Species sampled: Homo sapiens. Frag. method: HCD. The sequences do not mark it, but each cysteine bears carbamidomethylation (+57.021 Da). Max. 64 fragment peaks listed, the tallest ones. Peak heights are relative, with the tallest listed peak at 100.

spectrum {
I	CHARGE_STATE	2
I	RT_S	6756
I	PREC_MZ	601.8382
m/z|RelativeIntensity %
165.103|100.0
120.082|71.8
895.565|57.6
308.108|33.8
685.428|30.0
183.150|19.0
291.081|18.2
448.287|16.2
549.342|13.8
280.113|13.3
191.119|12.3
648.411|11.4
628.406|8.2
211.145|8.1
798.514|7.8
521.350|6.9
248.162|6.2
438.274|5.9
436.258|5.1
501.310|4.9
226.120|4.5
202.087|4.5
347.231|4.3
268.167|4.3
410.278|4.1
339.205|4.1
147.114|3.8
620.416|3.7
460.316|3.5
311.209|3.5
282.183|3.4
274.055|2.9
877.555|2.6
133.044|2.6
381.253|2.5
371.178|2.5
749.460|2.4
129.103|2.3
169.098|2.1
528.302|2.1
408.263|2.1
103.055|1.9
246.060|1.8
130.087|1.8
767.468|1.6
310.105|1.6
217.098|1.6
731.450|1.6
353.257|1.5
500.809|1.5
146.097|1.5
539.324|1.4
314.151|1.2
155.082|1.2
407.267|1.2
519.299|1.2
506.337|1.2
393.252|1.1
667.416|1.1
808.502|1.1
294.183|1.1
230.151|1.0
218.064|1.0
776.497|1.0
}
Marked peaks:
147.114  y1
248.162  y2
347.231  y3
460.316  y4
628.406  y6
685.428  y7
798.514  y8
895.565  y9
448.287  y9²⁺
528.302  y10²⁺
308.108  b2
129.103  y1-H2O
130.087  y1-NH3
230.151  y2-H2O
667.416  y7-H2O
877.555  y9-H2O
519.299  y10-H2O²⁺
280.113  a2
155.082  int. GP
169.098  int. PA
183.150  int. PL-CO
211.145  int. PL
226.120  int. GPA
268.167  int. PLG
282.183  int. PAL
339.205  int. LGPA
371.178  int. CPL
381.253  int. PALV
436.258  int. PLGPA
549.342  int. PLGPAL
120.082  F immonium
133.044  C(cam) immonium
Best match: FCPLGPALVTK (0.99)
Elemental formula: C56H91N13O14S
Calculated monoisotopic mass: 1201.6529 Da
Matched intensity: 62%
Bonds covered: 9 of 10
Order taken from the database: P6-A7